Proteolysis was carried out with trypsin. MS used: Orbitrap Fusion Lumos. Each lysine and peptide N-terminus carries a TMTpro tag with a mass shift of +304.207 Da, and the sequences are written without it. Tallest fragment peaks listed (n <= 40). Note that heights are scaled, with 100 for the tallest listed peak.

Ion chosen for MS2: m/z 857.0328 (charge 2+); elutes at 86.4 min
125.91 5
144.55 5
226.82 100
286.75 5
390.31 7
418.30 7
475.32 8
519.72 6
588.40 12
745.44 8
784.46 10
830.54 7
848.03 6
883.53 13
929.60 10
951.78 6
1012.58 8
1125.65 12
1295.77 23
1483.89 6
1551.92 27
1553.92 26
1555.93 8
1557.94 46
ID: LGLIEVQAPILSR
How sure: almost certain
Alternative assignments: -
Mods: only the fixed ones
Explained intensity: 31%
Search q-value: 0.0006
Assigned peaks:
418.30 → b(1)
475.32 → b(2)
588.40 → b(3)
784.46 → y(7)
830.54 → b(5)
848.03 → precursor-H2O^2+
883.53 → y(8)
929.60 → b(6)
1012.58 → y(9)
1125.65 → y(10)
1295.77 → y(12)